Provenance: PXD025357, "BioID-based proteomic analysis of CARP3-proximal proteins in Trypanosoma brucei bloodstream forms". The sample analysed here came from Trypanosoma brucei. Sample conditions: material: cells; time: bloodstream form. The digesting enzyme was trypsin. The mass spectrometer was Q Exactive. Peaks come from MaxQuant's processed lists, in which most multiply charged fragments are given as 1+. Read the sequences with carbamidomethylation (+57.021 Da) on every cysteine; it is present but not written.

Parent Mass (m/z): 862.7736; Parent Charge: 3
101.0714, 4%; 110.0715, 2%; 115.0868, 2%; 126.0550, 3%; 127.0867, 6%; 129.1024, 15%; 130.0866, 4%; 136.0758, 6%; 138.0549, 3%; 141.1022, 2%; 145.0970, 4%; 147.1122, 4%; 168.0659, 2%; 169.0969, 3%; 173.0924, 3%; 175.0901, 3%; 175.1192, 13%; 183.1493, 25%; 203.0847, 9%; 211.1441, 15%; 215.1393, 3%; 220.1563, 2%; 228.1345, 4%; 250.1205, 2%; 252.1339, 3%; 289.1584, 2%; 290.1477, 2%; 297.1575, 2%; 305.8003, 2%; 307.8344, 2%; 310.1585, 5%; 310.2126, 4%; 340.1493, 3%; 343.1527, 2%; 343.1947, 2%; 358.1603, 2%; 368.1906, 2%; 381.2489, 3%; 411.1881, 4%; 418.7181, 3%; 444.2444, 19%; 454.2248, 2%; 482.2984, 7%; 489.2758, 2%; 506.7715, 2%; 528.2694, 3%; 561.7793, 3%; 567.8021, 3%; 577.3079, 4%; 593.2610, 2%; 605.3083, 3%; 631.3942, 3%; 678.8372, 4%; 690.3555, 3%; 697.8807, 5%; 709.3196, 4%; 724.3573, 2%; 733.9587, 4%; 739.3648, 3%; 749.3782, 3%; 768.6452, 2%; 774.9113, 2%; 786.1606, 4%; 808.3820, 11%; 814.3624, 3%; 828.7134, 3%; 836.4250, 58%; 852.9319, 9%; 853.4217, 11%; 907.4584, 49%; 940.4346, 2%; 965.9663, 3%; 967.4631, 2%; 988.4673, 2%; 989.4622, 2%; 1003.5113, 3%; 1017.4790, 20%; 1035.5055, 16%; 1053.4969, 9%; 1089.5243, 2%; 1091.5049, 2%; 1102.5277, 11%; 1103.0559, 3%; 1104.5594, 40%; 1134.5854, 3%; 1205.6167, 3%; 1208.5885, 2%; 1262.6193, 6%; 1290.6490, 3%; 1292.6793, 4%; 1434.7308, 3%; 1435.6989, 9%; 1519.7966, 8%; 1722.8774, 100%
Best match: ATPIVATGNK(bio)DSAVQAPASHPAEK
Conf.: 0.85
Chemical formula: C111H180N32O37S
Precursor mass error: +3.2 ppm
Intensity explained: 39%
Bond coverage: 14 of 23
Observed mass: 2585.299 Da
Stretches of unproven order: A1-T2, P3-I4, T7-D11, A18-S19, P21-E23
Interpreted peaks: 147.11: y(1), 444.24: y(4), 739.36: y(7), 836.43: y(8), 418.72: y(8)++, 907.46: y(9), 1035.51: y(10), 1134.59: y(11), 567.80: y(11)++, 1205.62: y(12), 1292.68: y(13), 1017.48: y(18)++, 1102.53: y(20)++, 173.09: b(2), 482.30: b(5), 1003.51: b(19)++, 129.10: y(1)-H2O, 130.09: y(1)-NH3, 252.13: b(3)-H2O, 1434.73: b(13)-H2O, 1435.70: b(13)-NH3, 145.10: a(2), 297.16: internal QAP, 310.21: internal PIV, 368.19: internal QAPA, 381.25: internal PIVA, 101.07: imm(Q), 110.07: imm(H)